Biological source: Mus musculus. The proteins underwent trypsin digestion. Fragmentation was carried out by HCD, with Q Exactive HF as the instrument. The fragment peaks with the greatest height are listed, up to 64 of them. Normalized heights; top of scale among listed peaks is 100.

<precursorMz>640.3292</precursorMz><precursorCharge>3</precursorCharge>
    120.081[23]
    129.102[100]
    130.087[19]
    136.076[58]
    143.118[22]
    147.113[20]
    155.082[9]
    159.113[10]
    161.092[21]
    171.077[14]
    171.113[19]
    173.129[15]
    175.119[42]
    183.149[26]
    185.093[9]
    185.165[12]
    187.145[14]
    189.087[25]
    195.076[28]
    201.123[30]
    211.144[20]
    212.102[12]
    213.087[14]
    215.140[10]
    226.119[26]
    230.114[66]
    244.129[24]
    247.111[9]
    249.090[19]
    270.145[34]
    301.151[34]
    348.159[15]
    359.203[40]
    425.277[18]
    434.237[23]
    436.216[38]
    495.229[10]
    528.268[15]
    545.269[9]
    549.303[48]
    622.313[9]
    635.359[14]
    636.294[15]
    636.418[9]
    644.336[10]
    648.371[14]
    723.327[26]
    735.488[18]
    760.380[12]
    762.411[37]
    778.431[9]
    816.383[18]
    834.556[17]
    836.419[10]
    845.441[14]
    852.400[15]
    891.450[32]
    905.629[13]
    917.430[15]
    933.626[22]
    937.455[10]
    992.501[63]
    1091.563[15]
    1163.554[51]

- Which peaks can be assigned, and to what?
  175.119 -> y1+ +R; 434.237 -> y4+ +AST; 636.294 -> y6+ +SD; 723.327 -> y7+ +S; 836.419 -> y8+ +L; 937.455 -> y9+ +T; 1163.554 -> y11+ +PE; 760.380 -> y14++ +LDK; 845.441 -> y16++ +AV; 230.114 -> b2+ +TQ; 301.151 -> b3+ +A; 212.102 -> b2-H2O+; 213.087 -> b2-NH3+; 528.268 -> internal PETLS

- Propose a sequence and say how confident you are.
  TQAVLDKPETLSSDASTR
Certainty: 99%
Next best: none